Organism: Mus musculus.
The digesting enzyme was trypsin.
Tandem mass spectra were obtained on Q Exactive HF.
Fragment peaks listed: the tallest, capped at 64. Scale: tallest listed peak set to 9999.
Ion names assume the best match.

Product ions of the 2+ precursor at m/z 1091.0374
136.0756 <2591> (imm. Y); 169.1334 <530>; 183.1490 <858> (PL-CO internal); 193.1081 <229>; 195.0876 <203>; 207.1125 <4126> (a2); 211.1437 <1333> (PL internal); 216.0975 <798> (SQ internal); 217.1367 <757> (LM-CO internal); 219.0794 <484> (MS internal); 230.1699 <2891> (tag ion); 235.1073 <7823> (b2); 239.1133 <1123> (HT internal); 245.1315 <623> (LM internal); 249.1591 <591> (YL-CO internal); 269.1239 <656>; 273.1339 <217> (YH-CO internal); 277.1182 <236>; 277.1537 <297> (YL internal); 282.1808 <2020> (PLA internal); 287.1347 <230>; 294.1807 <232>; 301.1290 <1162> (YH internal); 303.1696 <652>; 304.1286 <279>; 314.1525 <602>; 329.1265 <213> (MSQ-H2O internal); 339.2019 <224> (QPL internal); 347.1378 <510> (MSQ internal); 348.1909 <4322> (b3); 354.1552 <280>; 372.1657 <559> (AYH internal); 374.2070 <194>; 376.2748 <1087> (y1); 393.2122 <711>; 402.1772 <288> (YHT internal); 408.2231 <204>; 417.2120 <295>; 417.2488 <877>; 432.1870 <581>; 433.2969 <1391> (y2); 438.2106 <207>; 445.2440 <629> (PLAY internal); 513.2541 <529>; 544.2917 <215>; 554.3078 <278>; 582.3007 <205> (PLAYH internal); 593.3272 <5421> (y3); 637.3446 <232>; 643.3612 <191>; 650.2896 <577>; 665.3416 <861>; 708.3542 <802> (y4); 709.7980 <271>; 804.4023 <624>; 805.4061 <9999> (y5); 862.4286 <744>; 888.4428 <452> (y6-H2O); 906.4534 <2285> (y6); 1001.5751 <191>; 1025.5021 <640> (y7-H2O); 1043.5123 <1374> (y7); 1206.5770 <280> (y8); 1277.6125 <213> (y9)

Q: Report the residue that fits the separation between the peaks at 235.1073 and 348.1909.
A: Observed difference: 113.0836. Matching residue: leucine or isoleucine (L/I). Residue mass: 113.0841.

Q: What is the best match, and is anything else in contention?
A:
1. AYLMSQPLAYHTPDC[+57.0215]GK[+229.1629]	very strong, 99%

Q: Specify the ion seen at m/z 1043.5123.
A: The peak at m/z 1043.5123 is assigned to y7, which represents the last 7 residues (HTPDCGK), charge 1+.